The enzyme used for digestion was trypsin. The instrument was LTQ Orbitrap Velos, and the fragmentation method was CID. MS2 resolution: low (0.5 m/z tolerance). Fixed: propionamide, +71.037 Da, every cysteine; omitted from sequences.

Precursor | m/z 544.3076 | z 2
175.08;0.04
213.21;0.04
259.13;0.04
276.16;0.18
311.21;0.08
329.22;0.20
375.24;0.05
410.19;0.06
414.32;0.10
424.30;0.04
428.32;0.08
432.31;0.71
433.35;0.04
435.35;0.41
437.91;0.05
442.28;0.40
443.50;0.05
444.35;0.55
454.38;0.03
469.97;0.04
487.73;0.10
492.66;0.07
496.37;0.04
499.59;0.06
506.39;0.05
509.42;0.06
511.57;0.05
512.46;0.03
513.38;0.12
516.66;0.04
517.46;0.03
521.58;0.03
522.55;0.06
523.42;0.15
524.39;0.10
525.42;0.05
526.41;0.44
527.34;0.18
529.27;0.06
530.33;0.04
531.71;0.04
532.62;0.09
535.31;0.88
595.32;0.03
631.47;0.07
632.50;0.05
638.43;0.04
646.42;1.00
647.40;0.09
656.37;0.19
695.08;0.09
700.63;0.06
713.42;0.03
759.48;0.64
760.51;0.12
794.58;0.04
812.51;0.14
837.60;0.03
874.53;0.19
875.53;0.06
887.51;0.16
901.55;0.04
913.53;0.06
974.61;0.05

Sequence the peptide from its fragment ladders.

With a charge of 2+, the precursor at m/z 544.3076 amounts to 1086.601 Da as a neutral molecule.

y-ion ladder, read starting at the C-terminus, from H2O plus a proton (19.018):
y1 175.08: +156.06 = R
y2 276.16: +101.08 = T
y3 375.24: +99.08 = V
y4 432.31: +57.07 = G
y6 646.42: +214.11 = possibly D + V, or L/I + T (order not shown)
y7 759.48: +113.06 = L/I
y8 887.51: +128.03 = K/Q
y9 974.61: +87.10 = S
Last y -> MH+ (whole peptide): 113.00 = L/I

Take a proton (1.007) as the start and read the b series from the N-terminus:
b ion 329.22: +328.21 = an open gap
b ion 442.28: +113.06 = L/I
b ion 656.37: +214.09 = possibly D + V, or L/I + T (order not shown)
b ion 713.42: +57.05 = G
b ion 812.51: +99.09 = V
b ion 913.53: +101.02 = T
Interval from the last b ion to the full peptide (MH+ less H2O): 156.07 = R

These singly charged ions give only part of the sequence: LS(K/Q)L<214.09>GVTR. I and L are not distinguished.

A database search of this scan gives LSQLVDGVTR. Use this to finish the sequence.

VD accounts for the 214.09 gap (calc. 214.095).
Whole peptide: calculated 1086.603 Da, measured 1086.601.

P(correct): 0.99
Peak assignments: y1 = 175.08; y2 = 276.16; y3 = 375.24; y4 = 432.31; y6 = 646.42; y7 = 759.48; y8 = 887.51; y8(2+) = 444.35; y9 = 974.61; y9(2+) = 487.73; b3 = 329.22; b4 = 442.28; b6 = 656.37; b7 = 713.42; b8 = 812.51; b9 = 913.53; y2-17 = 259.13; y5-18 = 529.27; y8-18(2+) = 435.35; b3-18 = 311.21; b4-18 = 424.30; b5-18 = 523.42; b6-18 = 638.43; a5 = 513.38; a4 or y4-18 = 414.32; prec-18(2+) = 535.31; y4 isotope = 433.35; y6 isotope = 647.40; y7 isotope = 760.51